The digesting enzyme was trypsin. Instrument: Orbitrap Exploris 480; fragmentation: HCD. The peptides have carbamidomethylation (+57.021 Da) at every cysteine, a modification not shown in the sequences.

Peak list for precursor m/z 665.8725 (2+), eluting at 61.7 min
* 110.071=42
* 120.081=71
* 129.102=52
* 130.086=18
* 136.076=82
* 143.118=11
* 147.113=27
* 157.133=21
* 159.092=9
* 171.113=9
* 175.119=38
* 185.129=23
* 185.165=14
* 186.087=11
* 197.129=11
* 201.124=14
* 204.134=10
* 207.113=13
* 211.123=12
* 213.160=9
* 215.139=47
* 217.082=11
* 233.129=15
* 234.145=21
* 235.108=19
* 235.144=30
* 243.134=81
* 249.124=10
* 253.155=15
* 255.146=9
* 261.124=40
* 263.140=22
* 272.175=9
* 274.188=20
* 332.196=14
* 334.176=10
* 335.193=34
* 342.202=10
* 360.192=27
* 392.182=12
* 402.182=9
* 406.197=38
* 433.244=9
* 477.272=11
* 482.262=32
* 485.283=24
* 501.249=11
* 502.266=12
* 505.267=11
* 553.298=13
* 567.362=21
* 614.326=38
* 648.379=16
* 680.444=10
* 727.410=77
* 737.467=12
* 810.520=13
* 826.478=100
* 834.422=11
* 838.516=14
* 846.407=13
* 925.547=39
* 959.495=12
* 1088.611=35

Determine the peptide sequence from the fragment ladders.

The uncharged mass of the precursor at m/z 665.8725 (2+) is 1329.730 Da.

y ladder from the C-terminus, baseline water + proton = 19.018:
y1 175.119: +156.101 = R
y2 272.175: +97.056 = P
y4 485.283: +213.108 = maybe G + R, or N + V; order not shown
y5 614.326: +129.043 = E
y6 727.410: +113.084 = L/I
y7 826.478: +99.068 = V
y8 925.547: +99.069 = V
y9 1088.611: +163.064 = Y
Between the last y ion and the whole peptide (MH+): 242.13 = maybe E + L/I, or K + N; order not shown

We read the b series from the N-terminus, starting from a proton (1.007):
b2 243.134: +242.127 = maybe E + L/I, or K + N; order not shown
b3 406.197: +163.063 = Y
b4 505.267: +99.070 = V

Combined: (242.127 Da)YVVLE(213.108 Da)PR. These steps give only the mass of each gap. Read L as L or I.

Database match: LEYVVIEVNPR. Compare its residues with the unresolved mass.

The gap of 242.127 is LE, calculated 242.127.
The gap of 213.108 is VN, calculated 213.111.
Peptide mass: 1329.729 Da (calculated).

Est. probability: 99%
Assigned peaks:
ion	m/z
immonium Y	136.076
y(1)	175.119
internal VI-28	185.165
internal VI	213.160
a(2)	215.139
internal YV-28	235.144
b(2)	243.134
y(2)-17	255.146
internal YV	263.140
y(2)	272.175
internal VIE	342.202
internal EYV	392.182
b(3)	406.197
a(4)	477.272
y(4)	485.283
b(4)	505.267
y(5)	614.326
y(6)	727.410
y(7)	826.478
y(8)	925.547
y(9)	1088.611